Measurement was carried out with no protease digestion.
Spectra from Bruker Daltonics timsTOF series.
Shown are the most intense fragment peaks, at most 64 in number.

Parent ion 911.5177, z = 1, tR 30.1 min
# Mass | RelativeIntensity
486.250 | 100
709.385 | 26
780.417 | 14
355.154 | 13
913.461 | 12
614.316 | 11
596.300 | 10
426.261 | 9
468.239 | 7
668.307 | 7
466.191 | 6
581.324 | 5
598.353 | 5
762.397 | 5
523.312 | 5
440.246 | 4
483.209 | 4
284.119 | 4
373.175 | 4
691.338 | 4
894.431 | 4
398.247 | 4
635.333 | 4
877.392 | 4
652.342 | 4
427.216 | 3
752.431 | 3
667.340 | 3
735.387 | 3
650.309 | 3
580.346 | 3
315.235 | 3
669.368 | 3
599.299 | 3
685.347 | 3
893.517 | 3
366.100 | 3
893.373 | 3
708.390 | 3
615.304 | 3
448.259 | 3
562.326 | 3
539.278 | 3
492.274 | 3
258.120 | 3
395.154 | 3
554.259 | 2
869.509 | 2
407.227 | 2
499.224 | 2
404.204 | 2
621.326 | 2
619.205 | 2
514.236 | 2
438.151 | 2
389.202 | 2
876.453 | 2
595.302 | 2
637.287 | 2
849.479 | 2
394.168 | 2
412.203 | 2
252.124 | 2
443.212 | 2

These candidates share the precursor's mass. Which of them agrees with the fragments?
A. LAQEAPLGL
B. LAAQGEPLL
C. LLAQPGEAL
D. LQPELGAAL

Option C. Tally of matched b and y ions: 1 for A, 2 for B, 9 for C and 4 for D.

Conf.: very strong
Peak labels:
- 389.202: y4
- 486.250: y5 +P
- 614.316: y6 +Q
- 685.347: y7 +A
- 426.261: b4
- 523.312: b5 +P
- 580.346: b6 +G
- 709.385: b7 +E
- 780.417: b8 +A
- 468.239: y5-H2O
- 596.300: y6-H2O
- 667.340: y7-H2O
- 668.307: y7-NH3
- 562.326: b6-H2O
- 762.397: b8-H2O
- 752.431: a8
- 893.517: prec-H2O
- 284.119: internal PGE
- 355.154: internal PGEA